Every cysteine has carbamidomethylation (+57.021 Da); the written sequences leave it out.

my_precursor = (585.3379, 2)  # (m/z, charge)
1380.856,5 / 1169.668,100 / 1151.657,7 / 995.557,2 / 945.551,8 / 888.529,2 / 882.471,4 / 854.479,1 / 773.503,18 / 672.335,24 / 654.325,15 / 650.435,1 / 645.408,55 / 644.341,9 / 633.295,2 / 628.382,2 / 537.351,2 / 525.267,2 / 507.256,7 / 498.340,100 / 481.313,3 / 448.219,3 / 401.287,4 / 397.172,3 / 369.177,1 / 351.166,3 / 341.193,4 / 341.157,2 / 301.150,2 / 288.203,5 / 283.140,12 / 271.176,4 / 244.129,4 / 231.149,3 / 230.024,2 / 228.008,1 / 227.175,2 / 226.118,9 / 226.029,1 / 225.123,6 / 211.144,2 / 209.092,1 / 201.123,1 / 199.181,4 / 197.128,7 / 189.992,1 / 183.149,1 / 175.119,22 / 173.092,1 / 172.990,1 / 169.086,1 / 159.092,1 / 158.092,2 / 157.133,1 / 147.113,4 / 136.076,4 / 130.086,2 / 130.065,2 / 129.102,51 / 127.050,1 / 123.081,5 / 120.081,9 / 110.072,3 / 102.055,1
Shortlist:
1. [Gln->pyro-Glu]-QLGDKFPIIR: 99%
Chemical formula: C55H88N14O14
Calculated mass: 1168.6604 Da
Precursor mass error: +0.7 ppm
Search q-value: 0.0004
Neutral mass: 1168.661 Da
Ion assignments:
Imm-F	120.081
y(1)-NH3	158.092
y(1)	175.119
PI-CO internal	183.149
a(2)	197.128
II-CO internal	199.181
PI internal	211.144
b(2)	225.123
II internal	227.175
DK internal	244.129
y(2)-NH3	271.176
y(2)	288.203
GDK internal	301.150
a(4)	369.177
b(4)	397.172
y(3)	401.287
GDKF internal	448.219
y(4)-NH3	481.313
y(4)	498.340
b(5)-H2O	507.256
b(5)	525.267
y(5)-NH3	628.382
a(6)	644.341
y(5)	645.408
b(6)-H2O	654.325
b(6)	672.335
y(6)	773.503
a(8)	854.479
b(8)	882.471
y(7)	888.529
y(8)	945.551
b(9)	995.557
parent	1169.668

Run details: Species sampled: Nicotiana benthamiana. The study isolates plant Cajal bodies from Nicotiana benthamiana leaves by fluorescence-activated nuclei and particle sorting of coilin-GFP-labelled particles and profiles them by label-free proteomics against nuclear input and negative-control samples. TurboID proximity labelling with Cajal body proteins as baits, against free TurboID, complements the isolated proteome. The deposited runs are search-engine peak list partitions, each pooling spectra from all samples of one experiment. Proteolysis was carried out with trypsin. Multiply charged fragments may be listed at their singly charged m/z, since the data were charge-deconvoluted.